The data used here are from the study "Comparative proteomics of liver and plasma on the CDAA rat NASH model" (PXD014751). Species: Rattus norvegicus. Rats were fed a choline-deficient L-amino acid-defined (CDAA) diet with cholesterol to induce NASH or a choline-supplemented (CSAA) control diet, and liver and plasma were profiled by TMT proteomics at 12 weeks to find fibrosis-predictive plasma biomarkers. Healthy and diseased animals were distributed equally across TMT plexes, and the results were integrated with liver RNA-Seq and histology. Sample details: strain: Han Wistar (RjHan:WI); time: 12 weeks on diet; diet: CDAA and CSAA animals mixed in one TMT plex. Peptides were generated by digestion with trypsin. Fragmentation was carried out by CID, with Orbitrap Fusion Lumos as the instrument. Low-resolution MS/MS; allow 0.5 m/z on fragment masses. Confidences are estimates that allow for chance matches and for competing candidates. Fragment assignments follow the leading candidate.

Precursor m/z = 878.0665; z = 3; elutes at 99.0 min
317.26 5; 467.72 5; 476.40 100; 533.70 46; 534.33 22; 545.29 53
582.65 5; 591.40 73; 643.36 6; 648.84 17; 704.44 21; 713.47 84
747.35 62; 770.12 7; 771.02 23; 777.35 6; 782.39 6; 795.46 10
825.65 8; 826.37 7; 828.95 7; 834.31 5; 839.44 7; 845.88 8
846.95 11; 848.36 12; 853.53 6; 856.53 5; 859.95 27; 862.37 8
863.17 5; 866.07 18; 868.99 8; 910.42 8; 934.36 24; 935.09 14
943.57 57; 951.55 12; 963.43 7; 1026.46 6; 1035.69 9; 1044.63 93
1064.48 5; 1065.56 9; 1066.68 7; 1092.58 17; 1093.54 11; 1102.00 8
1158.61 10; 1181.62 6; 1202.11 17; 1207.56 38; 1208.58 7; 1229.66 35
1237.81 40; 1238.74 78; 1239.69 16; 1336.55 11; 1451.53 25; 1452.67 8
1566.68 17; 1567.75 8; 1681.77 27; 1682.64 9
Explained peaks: {"476.40": "y5++ or y9+++", "1044.63": "y15++", "713.47": "y9++", "591.40": "y7++", "747.35": "b5", "943.57": "y13++", "545.29": "b3", "533.70": "y6++", "1207.56": "b9", "1229.66": "b17++", "1681.77": "b13", "1451.53": "b11", "771.02": "y10++", "704.44": "y9-H2O++", "1566.68": "b12", "648.84": "y8++", "1092.58": "b8", "951.55": "y5", "848.36": "a6", "1336.55": "b10", "1093.54": "b8 isotope", "1158.61": "y17++", "1682.64": "b13 isotope", "1035.69": "y15-H2O++", "1567.75": "b12 isotope", "1452.67": "b11 isotope", "1102.00": "y16++", "1208.58": "b9 isotope", "963.43": "b7", "826.37": "y11-H2O++", "1181.62": "y7", "643.36": "y3-NH3", "317.26": "b1", "1064.48": "a8"}
Best match: [TMT6plex]-SLDSDESEDEDDDYQQK[TMT6plex]R (firm)
Mods: a TMT 6/10/11-plex tag on the N-terminus and a TMT 6/10/11-plex tag on K17
Calculated monoisotopic mass: 2631.1826 Da
Precursor error: -1.9 ppm
Explained intensity: 70%
Source protein: 28 kDa heat- and acid-stable phosphoprotein (Pdap1, Q62785)
Location: 57-74
Species: Rattus norvegicus
Precursor neutral mass: 2631.178 Da